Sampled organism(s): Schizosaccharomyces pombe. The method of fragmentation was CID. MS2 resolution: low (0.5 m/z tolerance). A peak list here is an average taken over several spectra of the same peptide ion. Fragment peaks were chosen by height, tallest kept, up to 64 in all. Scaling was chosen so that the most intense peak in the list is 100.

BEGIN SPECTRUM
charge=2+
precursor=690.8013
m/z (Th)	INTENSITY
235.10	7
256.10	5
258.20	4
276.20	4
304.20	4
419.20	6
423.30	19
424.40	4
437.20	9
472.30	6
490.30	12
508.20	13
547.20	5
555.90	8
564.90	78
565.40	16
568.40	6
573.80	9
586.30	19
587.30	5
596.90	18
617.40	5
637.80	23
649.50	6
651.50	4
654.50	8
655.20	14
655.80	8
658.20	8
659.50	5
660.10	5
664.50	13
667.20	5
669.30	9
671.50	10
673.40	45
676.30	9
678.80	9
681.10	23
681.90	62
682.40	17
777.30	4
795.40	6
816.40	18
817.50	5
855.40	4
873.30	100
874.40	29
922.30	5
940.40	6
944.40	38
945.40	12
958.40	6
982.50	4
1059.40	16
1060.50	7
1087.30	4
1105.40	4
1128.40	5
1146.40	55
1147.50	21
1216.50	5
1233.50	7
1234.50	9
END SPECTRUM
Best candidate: FSSDAGETYFEK, 0.99
Backbone bonds with an ion: 10 of 11 | Protein match: Dolichyl-phosphate-mannose--protein mannosyltransferase 1 (ogm1, O13898) | Protein positions: 726-737 | Species: Schizosaccharomyces pombe | Residues whose order the peaks leave open: E7-T8
Fragment annotation:
ion	m/z
y2	276.20
y3	423.30
y4	586.30
y6	816.40
y7	873.30
y8	944.40
y9	1059.40
y10	1146.40
y10^2+	573.80
y11	1233.50
y11^2+	617.40
b2	235.10
b4	437.20
b5	508.20
b8	795.40
b9	958.40
b10	1105.40
b11	1234.50
y2-18	258.20
y4-18	568.40
y5-18	669.30
y7-18	855.40
y10-18	1128.40
b3-18	304.20
b4-18	419.20
b5-18	490.30
b6-18	547.20
b7-18	676.30
b8-18	777.30
b9-18	940.40
b10-18	1087.30
y10-18^2+ or b6	564.90
p-18^2+	681.90
y3 iso1	424.40
y4 iso1	587.30
y6 iso1	817.50
y7 iso1	874.40
y8 iso1	945.40
y9 iso1	1060.50
y10 iso1	1147.50